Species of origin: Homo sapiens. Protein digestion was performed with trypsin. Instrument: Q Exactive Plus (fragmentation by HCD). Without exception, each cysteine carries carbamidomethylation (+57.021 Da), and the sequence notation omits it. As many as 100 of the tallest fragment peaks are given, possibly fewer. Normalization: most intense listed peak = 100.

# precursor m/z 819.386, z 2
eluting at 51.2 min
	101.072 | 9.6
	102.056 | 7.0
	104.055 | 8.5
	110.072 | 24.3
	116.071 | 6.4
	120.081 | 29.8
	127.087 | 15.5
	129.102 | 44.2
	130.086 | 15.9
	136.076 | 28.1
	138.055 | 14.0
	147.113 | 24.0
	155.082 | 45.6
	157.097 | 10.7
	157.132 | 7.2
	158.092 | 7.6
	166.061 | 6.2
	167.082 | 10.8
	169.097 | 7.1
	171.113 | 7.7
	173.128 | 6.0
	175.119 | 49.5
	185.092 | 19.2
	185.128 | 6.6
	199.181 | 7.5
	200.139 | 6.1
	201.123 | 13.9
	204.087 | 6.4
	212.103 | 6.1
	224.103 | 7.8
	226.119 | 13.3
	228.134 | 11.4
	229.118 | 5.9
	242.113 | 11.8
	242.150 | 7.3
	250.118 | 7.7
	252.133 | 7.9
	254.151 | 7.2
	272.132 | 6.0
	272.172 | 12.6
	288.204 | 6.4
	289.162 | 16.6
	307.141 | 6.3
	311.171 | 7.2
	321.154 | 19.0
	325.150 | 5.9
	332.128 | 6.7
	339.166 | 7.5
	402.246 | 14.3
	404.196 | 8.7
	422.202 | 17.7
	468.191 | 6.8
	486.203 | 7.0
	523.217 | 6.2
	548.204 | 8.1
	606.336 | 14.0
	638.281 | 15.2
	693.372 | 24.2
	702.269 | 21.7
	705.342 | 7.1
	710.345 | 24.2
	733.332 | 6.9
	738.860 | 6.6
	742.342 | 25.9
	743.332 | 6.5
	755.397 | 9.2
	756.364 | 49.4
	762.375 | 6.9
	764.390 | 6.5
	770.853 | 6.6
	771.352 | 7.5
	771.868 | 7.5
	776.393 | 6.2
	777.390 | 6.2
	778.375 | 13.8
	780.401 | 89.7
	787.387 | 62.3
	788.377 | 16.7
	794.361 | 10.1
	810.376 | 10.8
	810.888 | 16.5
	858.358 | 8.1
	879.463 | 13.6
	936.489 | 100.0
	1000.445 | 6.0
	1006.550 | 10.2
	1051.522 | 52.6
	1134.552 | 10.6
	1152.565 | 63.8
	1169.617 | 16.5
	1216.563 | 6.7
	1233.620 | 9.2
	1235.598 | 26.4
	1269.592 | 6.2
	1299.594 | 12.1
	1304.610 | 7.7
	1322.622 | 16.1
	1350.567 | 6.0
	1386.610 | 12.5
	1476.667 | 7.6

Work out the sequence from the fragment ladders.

Charge 2+ and m/z 819.386 put the neutral mass of the precursor at 1636.757 Da.

The y series goes from the C-terminus, and its starting value is water plus a proton (19.018):
y1 175.119: +156.101 = R
y2 289.162: +114.043 = N
y3 402.246: +113.084 = L/I
y5 606.336: +204.090 = a mass that would fit F + G
y6 693.372: +87.036 = S
y7 780.401: +87.029 = S
y8 879.463: +99.062 = V
y9 936.489: +57.026 = G
y10 1051.522: +115.033 = D
y11 1152.565: +101.043 = T
y12 1299.594: +147.029 = M(+15.99)
y13 1386.610: +87.016 = S
Remainder from the last y ion to MH+: 251.15 = an unread stretch

b series, reading in from the N-terminus, initial value a proton (1.007):
b2 155.082: +154.075 = a mass that would fit G + P
b3 252.133: +97.051 = P
b4 339.166: +87.033 = S
b5 486.203: +147.037 = M(+15.99)
b7 702.269: +216.066 = a mass that would fit D + T, or E + S
b? 858.358: +156.089 = a mass that would fit R, or G + V

These steps get as far as (154.075 Da)PSM[+15.9949]TDGVSS(204.090 Da)LNR, leaving the gaps open. L is written for L/I.

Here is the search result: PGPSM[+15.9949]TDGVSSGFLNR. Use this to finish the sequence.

PG weighs 154.074, for the gap of 154.075.
GF weighs 204.090, for the gap of 204.090.
The whole peptide comes to 1636.752 Da, against 1636.757 measured.

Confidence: 99%
Assigned peaks: 104.06 [imm. M], 120.08 [imm. F], 127.09 [a2], 129.10 [GV-28 internal], 155.08 [b2], 157.10 [GV internal], 158.09 [y1-17], 167.08 [PS-18 internal], 175.12 [y1], 185.09 [PS internal], 200.14 [LN-28 internal], 224.10 [GPS-18 internal], 228.13 [LN internal], 242.11 [GPS internal], 252.13 [b3], 272.13 [y2-17], 289.16 [y2], 311.17 [a4], 321.15 [b4-18], 332.13 [PSM[+15.9949] internal], 339.17 [b4], 402.25 [y3], 422.20 [b5-64], 468.19 [b5-18], 486.20 [b5], 548.20 [PSM[+15.9949]TD internal], 606.34 [y5], 638.28 [b7-64], 693.37 [y6], 702.27 [b7], 710.35 [y14-64^2], 733.33 [y14-18^2], 738.86 [y15-64^2], 742.34 [y14^2], 762.38 [y7-18], 770.85 [y15^2], 771.35 [y15^2 M+1], 780.40 [y7], 787.39 [precursor-64^2], 810.38 [precursor-18^2], 858.36 [b9], 879.46 [y8], 936.49 [y9], 1051.52 [y10], 1134.55 [y11-18], 1152.57 [y11], 1235.60 [y12-64], 1299.59 [y12], 1386.61 [y13]